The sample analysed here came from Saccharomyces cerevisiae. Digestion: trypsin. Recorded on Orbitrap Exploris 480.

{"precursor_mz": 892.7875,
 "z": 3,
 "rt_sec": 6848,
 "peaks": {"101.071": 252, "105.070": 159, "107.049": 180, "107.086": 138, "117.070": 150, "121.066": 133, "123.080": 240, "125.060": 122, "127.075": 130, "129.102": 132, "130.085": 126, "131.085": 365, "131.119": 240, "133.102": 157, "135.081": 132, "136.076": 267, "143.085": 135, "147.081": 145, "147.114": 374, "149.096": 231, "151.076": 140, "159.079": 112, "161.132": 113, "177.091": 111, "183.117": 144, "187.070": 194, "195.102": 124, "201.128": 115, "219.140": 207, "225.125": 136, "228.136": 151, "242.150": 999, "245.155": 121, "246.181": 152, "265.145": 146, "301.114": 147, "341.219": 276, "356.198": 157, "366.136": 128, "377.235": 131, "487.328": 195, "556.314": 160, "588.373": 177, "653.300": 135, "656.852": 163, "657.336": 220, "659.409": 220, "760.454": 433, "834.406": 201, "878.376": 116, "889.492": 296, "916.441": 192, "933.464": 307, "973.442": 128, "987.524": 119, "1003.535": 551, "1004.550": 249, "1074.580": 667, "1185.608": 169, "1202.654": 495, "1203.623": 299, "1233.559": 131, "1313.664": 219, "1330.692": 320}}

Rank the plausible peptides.
LQVQSDYVGENIQQANETATQIVK
Match confidence: 99%
Lower-ranked matches: none found

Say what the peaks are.
101.071 imm(Q) | 129.102 y1-H2O | 130.085 y1-NH3 | 136.076 imm(Y) | 147.114 y1 | 187.070 internal GE | 225.125 b2-NH3 | 228.136 internal QV | 242.150 b2 | 246.181 y2 | 301.114 internal GEN | 341.219 b3 | 487.328 y4 | 556.314 b5 | 588.373 y5 | 656.852 y12-H2O²⁺ | 657.336 y12-NH3²⁺ | 659.409 y6 | 760.454 y7 | 834.406 b7 | 889.492 y8 | 916.441 b8-NH3 | 933.464 b8 | 1003.535 y9 | 1074.580 y10 | 1185.608 y11-NH3 | 1202.654 y11 | 1233.559 b11 | 1313.664 y12-NH3 | 1330.692 y12

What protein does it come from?
Mitochondrial aspartate-glutamate transporter AGC1 (AGC1, Q12482), residues 652 to 675.

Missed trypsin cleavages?
No site was missed.

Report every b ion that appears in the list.
b2, b3, b5, b7, b8 and b11.

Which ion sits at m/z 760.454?
m/z: 760.454 | Ion: y7 | Description: the last 7 residues (TATQIVK), charge 1+